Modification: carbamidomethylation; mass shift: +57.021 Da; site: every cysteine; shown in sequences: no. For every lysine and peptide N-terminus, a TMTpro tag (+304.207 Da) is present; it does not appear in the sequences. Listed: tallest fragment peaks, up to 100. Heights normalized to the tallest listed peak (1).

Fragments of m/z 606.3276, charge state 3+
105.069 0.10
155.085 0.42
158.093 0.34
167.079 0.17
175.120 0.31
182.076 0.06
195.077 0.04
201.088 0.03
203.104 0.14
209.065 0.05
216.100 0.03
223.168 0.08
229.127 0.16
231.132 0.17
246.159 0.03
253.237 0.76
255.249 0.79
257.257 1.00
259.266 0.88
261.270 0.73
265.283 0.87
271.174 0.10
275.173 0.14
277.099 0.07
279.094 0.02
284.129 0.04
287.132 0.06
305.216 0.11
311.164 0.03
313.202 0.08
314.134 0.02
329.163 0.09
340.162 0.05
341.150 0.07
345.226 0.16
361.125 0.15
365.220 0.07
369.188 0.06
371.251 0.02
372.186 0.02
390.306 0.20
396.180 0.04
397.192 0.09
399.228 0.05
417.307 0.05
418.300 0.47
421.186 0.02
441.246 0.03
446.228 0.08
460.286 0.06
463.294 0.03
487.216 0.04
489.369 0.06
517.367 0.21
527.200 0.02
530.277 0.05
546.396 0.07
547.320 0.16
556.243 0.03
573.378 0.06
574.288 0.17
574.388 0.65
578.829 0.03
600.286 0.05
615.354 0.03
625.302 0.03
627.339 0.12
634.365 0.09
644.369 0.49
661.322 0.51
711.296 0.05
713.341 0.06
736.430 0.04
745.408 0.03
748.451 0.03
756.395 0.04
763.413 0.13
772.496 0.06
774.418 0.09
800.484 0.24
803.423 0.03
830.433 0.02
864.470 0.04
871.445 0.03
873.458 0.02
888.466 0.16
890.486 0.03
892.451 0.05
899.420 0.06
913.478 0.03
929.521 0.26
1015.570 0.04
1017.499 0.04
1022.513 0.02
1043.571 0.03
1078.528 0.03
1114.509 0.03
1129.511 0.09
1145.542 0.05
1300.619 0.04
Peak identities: 158.093 -> y1-NH3, 175.120 -> y1, 229.127 -> y2-NH3, 246.159 -> y2, 305.216 -> tag ion, 390.306 -> a1, 418.300 -> b1, 446.228 -> y4, 489.369 -> a2, 517.367 -> b2, 546.396 -> a3, 574.288 -> y5, 574.388 -> b3, 661.322 -> y6, 756.395 -> y7-H2O, 774.418 -> y7, 800.484 -> b5, 888.466 -> y8, 929.521 -> b6, 1015.570 -> a7, 1017.499 -> y9, 1043.571 -> b7, 1129.511 -> y10-NH3, 1300.619 -> y12
Putative peptide: IVGPEENLSQAEAR, probability 0.99
PTMs: only the fixed ones
Molecular formula: C71[13C]7H130N20[15N]2O27
Calculated mass: 1815.9651 Da
Error: -2.3 ppm
Cleavages seen: 11 of 13
Measured neutral mass: 1815.961 Da

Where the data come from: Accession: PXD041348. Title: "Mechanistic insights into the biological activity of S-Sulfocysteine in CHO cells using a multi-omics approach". Sample source (organism): Cricetulus griseus. The sample: run type: fraction series; strain: CHO-K1 GS; material: cells; extract: tryptic peptides, high pH reversed-phase fraction; fraction: fraction 1. The digesting enzyme was trypsin. For these measurements the instrument was timsTOF Pro.